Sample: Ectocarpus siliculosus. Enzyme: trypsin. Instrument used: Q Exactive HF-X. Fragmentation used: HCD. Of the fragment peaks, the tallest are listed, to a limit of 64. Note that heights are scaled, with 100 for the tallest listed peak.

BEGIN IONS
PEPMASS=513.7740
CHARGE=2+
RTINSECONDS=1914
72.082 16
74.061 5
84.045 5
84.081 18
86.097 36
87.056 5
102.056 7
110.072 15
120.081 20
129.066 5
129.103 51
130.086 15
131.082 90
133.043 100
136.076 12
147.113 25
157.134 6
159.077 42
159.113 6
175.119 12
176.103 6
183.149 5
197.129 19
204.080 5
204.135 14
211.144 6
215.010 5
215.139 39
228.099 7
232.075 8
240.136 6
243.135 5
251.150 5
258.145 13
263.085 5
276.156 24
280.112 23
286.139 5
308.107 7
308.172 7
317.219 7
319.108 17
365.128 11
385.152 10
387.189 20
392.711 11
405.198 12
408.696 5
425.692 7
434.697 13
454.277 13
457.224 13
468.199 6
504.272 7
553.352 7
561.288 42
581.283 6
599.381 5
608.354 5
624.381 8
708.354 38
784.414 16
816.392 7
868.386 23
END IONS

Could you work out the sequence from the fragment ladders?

Precursor m/z 513.7740, charge 2+, neutral mass 1025.533 Da.

Here is the y series, read from the C-terminus and starting from water plus a proton (19.018):
y1 147.113: +128.095 = K
y2 204.135: +57.022 = G
y3 317.219: +113.084 = L/I
y4 454.277: +137.058 = H
y5 553.352: +99.075 = V
y6 624.381: +71.029 = A
y7 784.414: +160.033 = C(+57.02)
Last y ion to MH+: 242.13 = a gap consistent with E + L/I, or K + N

What the steps support is [242.13 Da]C[Carbamidomethyl]AVHLGK; they leave the rest open. L stands for leucine or isoleucine, which have the same mass.

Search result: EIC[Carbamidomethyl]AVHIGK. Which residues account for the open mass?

242.13: EI, 242.127 by calculation
Whole peptide: calculated 1025.533 Da, measured 1025.533.

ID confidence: 99%
Fragment annotation: 72.082 imm V | 84.045 imm E-H2O | 84.081 imm K-NH3 | 86.097 imm L/I | 102.056 a1+ | 110.072 imm H | 129.103 y1-H2O+ | 130.086 y1-NH3+ | 133.043 imm C(cam) | 147.113 y1+ | 204.135 y2+ | 215.139 a2+ | 243.135 b2+ | 308.172 int. AVH | 317.219 y3+ | 385.152 b3-H2O+ | 392.711 y7++ | 454.277 y4+ | 553.352 y5+ | 624.381 y6+ | 784.414 y7+
Probable second peptide in the scan: SAC[Carbamidomethyl]FGVEEK [z=2] - 159.077 b2+ | 276.156 y2+ | 319.108 b3+ | 405.198 y3+ | 561.288 y5+ | 708.354 y6+ | 868.386 y7+